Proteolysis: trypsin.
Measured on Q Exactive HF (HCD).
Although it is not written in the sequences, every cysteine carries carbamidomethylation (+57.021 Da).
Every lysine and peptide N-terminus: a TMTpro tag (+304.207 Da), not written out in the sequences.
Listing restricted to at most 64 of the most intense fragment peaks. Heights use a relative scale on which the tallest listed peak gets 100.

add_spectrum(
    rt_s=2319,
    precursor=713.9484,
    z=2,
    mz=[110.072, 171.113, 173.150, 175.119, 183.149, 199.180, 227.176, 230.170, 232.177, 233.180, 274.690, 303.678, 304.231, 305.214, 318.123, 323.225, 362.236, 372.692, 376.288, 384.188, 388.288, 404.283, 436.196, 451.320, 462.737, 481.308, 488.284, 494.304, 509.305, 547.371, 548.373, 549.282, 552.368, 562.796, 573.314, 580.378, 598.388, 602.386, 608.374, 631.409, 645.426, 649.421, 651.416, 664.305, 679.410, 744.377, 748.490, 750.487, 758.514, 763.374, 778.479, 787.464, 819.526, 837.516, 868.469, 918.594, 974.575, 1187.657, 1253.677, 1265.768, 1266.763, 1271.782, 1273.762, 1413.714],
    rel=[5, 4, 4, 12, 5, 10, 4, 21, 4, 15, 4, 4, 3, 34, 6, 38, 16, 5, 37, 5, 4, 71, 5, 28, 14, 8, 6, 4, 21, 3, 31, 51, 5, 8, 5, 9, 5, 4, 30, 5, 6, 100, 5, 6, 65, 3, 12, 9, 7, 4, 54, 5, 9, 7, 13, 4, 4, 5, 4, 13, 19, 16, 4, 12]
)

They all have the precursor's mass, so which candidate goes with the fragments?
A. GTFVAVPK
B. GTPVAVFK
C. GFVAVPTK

Chosen: C (GFVAVPTK). Number of matched b and y ions: 3 for A, 3 for B and 11 for C.

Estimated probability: 99%
Annotated peaks:
649.421	y3
679.410	b4
778.479	b5
305.214	tag ion
608.374	b3
451.320	y1
509.305	b2
362.236	b1
748.490	y4
819.526	y5
750.487	a5
580.378	a3
481.308	a2
552.368	y2
651.416	a4
631.409	y3-H2O
918.594	y6